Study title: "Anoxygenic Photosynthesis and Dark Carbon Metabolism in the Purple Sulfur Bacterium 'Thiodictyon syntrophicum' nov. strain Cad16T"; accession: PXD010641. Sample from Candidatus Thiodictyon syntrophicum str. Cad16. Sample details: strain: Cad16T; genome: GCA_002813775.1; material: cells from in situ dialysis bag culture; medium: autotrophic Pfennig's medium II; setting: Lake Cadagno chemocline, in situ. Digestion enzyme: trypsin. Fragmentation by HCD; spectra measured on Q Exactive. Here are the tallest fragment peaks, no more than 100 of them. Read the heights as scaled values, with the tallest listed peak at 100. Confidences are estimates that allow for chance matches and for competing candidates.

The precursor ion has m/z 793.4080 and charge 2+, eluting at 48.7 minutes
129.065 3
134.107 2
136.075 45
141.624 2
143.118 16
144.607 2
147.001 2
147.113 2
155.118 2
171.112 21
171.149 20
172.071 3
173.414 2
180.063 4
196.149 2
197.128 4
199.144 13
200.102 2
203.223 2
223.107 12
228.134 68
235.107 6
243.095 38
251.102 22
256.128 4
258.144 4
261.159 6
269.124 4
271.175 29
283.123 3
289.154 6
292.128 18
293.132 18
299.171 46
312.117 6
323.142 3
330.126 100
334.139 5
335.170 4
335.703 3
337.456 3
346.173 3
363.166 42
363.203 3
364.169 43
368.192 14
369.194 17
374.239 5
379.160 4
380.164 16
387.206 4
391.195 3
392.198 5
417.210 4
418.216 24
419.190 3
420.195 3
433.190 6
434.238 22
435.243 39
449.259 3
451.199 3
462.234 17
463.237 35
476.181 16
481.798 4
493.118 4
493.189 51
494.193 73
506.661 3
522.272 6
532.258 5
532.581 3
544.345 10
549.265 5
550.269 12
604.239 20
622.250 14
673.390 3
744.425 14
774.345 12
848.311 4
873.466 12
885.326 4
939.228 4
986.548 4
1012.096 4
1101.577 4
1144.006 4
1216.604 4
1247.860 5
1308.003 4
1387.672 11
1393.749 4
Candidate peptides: {"VVGNDDLEAEGIVQK": "90%"}
PTMs: none
Elemental formula: C67H112N18O26
Bonds covered: 10 of 14
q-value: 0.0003
Protein: General stress protein CsbD (THSYN_29615, A0A2K8UHU7)
Organism: Candidatus Thiodictyon
Order not fixed by the main ion series: G3-N4, G11-I12, V13-Q14
Annotation: 147.113 y1 | 171.149 a2 | 199.144 b2 | 258.144 y2-NH3 | 374.239 y3 | 544.345 y5 | 673.390 y6 | 744.425 y7 | 873.466 y8 | 986.548 y9 | 1101.577 y10 | 1216.604 y11 | 1387.672 y13